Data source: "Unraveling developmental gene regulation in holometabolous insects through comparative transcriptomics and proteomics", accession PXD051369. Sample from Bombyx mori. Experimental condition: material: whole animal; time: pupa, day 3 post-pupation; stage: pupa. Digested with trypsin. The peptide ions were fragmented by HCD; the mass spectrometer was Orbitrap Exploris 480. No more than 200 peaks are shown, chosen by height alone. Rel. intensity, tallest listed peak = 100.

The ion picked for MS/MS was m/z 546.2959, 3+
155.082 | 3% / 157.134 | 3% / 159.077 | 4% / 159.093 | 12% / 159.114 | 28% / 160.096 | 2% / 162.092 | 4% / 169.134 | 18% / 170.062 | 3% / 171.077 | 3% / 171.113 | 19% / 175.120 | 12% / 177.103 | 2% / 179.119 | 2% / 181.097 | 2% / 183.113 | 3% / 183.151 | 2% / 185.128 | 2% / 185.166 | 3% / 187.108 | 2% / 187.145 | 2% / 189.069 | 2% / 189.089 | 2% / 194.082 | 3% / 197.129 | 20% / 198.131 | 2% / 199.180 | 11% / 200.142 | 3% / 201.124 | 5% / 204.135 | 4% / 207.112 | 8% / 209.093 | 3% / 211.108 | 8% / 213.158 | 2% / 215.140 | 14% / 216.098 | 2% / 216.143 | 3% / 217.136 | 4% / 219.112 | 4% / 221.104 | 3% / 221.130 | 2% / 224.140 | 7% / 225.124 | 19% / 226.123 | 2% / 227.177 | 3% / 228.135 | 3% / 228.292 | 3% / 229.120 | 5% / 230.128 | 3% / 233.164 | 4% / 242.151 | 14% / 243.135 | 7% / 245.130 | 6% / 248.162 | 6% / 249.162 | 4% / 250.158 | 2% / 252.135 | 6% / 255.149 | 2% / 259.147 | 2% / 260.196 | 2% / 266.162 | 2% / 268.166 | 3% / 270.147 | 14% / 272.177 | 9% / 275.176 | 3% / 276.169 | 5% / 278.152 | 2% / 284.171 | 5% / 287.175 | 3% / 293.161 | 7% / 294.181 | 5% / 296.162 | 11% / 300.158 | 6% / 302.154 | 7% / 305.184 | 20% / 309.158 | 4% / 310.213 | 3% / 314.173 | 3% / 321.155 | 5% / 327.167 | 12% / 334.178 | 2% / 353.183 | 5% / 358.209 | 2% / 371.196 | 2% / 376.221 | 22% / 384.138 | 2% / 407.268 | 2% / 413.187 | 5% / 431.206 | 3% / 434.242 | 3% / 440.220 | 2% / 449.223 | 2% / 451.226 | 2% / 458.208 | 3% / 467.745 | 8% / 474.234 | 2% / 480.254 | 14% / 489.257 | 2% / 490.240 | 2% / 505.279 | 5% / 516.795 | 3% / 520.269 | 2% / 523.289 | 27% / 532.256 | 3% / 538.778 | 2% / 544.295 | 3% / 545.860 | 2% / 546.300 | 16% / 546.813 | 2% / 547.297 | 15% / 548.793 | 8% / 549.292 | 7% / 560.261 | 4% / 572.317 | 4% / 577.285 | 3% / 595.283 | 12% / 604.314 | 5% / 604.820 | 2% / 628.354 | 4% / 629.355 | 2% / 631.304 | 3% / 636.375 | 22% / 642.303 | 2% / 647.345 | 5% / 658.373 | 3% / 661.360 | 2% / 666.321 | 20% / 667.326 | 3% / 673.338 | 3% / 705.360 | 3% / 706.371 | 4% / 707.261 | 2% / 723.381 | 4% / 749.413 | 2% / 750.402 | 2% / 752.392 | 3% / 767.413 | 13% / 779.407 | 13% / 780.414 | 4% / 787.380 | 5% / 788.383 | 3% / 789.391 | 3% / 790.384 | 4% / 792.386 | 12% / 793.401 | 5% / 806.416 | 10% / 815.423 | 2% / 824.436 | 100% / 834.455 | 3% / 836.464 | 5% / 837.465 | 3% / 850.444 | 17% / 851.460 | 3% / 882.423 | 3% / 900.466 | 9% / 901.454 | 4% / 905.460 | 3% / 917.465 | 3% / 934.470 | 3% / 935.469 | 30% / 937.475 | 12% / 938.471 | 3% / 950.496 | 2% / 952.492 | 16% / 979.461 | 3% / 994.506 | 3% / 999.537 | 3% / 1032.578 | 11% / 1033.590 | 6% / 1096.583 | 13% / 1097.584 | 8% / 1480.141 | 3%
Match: AVELQPVLNELM(ox)HK, probability 90%
Modified residues: oxidation on M12; Chemical formula: C72H121N19O22S; Precursor mass error: +0.3 ppm; Explained intensity: 15%; Cleavages seen: 10 of 13; Observed mass: 1635.866 Da; Stretches of unproven order: A1-V2, L4-Q5, H13-K14
Fragment matches: 171.113 b2, 266.162 y2-H2O, 284.171 y2, 300.158 b3, 431.206 y3, 516.795 y9-CH4SO++, 523.289 b5-H2O, 544.295 y4, 546.300 precursor+++, 548.793 y9++, 549.292 y9++ isotope, 604.314 y10-NH3++, 604.820 y10-NH3++ isotope, 673.338 y5, 723.381 y6-CH4SO, 787.380 y6, 788.383 y6 isotope, 836.464 y7-CH4SO, 837.465 y7-CH4SO isotope, 900.466 y7, 999.537 y8, 1096.583 y9, 1097.584 y9 isotope